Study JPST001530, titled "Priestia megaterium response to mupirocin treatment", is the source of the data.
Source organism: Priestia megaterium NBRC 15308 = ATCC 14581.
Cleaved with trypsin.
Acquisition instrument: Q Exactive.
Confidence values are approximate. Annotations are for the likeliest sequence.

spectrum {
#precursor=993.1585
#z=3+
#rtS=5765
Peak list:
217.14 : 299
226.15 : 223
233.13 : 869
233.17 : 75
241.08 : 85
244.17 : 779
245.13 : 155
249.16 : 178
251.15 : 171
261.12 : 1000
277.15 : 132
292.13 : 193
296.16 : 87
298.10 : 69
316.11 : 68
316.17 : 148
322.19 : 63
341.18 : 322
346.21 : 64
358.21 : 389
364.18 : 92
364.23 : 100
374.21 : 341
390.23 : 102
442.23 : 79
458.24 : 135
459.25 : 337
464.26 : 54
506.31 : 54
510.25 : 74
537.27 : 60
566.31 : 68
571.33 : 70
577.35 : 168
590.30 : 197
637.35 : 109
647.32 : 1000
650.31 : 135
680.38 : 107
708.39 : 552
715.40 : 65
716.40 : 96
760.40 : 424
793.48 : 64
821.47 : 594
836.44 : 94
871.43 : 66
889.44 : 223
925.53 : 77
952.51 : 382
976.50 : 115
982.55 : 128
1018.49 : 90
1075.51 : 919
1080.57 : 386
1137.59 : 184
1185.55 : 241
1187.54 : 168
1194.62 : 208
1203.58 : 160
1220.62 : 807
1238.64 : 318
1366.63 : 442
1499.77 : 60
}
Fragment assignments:
y2 244.17
y3 358.21
y4 459.25
y5 590.30
y6 647.32
y7 760.40
y8 889.44
y9 1018.49
y10 1075.51
y12 1366.63
b2 245.13
b3 316.17
b5 458.24
b6 571.33
b7 708.39
b8 821.47
b9 952.51
b10 1080.57
b11 1137.59
b12 1238.64
y2-H2O 226.15
y3-NH3 341.18
y4-NH3 442.23
y8-H2O 871.43
y11-H2O 1185.55
b12-H2O 1220.62
a2 217.14
a8 793.48
int. PY-CO 233.13
int. IH 251.15
int. PY 261.12
int. YQ 292.13
int. GEE-H2O 298.10
int. GEE 316.11
int. AIH 322.19
int. PYI 374.21
int. HLMQ 510.25
int. PYIY 537.27
ID: MLAAAIHLMQGTPYIYQGEEIGMTNPK, almost certain, 99%
Modifications: none; Calculated mass: 2976.4548 Da; Error: -0.4 ppm; Explained intensity: 82%; Cleavages seen: 20 of 26; Species: Priestia megaterium; Order not fixed by the main ion series: M1-L2, P13-I15, Y16-Q17, P26-K27